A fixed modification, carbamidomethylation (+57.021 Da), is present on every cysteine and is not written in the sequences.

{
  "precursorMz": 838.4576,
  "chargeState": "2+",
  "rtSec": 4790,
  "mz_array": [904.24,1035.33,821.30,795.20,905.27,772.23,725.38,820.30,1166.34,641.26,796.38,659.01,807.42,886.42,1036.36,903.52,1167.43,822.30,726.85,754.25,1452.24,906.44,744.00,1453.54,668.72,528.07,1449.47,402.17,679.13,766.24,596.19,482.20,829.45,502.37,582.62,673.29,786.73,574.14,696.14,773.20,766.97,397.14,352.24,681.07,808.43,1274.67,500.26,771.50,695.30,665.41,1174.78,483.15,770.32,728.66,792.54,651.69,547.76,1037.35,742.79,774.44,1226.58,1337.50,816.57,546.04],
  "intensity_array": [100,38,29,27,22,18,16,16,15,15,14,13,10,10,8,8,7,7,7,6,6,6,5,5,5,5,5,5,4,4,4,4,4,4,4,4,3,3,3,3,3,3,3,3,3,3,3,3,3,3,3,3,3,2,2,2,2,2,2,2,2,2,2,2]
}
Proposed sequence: LILGLMMPPAHYDAK(+6) [very high, 99%]
PTMs: a heavy SILAC label on K15
Theoretical neutral mass: 1674.8933 Da
Precursor error: +4.4 ppm
Bond coverage: 8 of 14
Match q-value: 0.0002
Neutral mass: 1674.901 Da
Order not fixed by the main ion series: P9-Y12, D13-K15
Peak identities: b4 397.14 | a5 482.20 | b6 641.26 | y12^2+ 668.72 | y13^2+ 725.38 | b7-18 754.25 | b7 772.23 | b7 isotope 773.20 | y7 807.42 | y7 isotope 808.43 | y8 904.24 | y8 isotope 905.27 | y9 1035.33 | y9 isotope 1036.36 | y10 1166.34 | y10 isotope 1167.43 | b12 1337.50 | y13 1449.47

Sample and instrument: The sample was sourced from Mus musculus. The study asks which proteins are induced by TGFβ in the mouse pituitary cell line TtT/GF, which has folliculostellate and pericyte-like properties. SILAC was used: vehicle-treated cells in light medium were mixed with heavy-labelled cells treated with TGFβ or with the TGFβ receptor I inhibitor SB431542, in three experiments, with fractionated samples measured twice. Sample details: strain: TtT/GF; material: cultured cells; silac mix: vehicle (light) and SB431542 TGFβ receptor I inhibitor (heavy); fraction: fraction 15. The proteins underwent trypsin digestion. The data come from LTQ Orbitrap. Fragment masses are of low resolution, good to about 0.5 m/z.